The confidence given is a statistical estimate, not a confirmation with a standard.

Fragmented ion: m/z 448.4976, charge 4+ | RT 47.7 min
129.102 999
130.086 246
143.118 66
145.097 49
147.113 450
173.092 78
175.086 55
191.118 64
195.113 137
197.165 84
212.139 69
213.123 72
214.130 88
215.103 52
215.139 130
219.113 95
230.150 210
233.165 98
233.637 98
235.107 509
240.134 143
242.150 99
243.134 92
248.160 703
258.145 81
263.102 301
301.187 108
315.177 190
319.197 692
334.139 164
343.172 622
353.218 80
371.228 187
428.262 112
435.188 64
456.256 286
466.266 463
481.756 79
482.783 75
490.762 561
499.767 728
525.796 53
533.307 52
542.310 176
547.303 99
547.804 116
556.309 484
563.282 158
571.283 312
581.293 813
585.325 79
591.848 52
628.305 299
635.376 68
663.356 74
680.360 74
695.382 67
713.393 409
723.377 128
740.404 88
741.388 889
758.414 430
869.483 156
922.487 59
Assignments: y1 (147.113) | y2 (248.160) | y3 (319.197) | y4 (466.266) | y4 2+ (233.637) | y5 (581.293) | y6 (680.360) | y8 (922.487) | y9 2+ (525.796) | b2 (214.130) | b3 (343.172) | b4 (456.256) | b5 (571.283) | b6 (628.305) | b7 (741.388) | b8 (869.483) | b9 2+ (499.767) | b10 2+ (556.309) | b12 2+ (663.356) | y1-H2O (129.102) | y1-NH3 (130.086) | y2-H2O (230.150) | y3-H2O (301.187) | y5-H2O (563.282) | b7-H2O (723.377) | b9-H2O 2+ (490.762) | b10-H2O 2+ (547.303) | a3 (315.177) | a4 (428.262) | a7 (713.393) | int. AT-CO (145.097) | int. AT (173.092) | int. FA-CO (191.118) | int. VD (215.103) | int. EL-CO (215.139) | int. FA (219.113) | int. DF-CO (235.107) | int. KE-H2O (240.134) | int. EL (243.134) | int. KE (258.145) | int. DF (263.102) | int. DFA (334.139) | int. IKE-H2O (353.218) | int. IKE (371.228) | int. DFAT (435.188) | b10-H2O 2+ iso1 (547.804)
Interpretation: RGELDGIKELVDFATK (near certain, 99%)
Modified residues: none
Formula: C79H131N21O26
Calculated mass: 1789.9574 Da
Error: +2.2 ppm
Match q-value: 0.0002
Precursor neutral mass: 1789.961 Da
Stretches of unproven order: R1-G2

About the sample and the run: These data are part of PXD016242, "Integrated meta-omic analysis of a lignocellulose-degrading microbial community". Sample details: organism: SEM1b microbial consortium (Ruminiclostridium thermocellum, Coprothermobacter proteolyticus, Methanothermobacter thermautotrophicus and others); material: cells from culture; medium: spruce cellulose medium; time: 23 h. Digestion protease: trypsin. The measurements used Q Exactive as the mass spectrometer and HCD for fragmentation.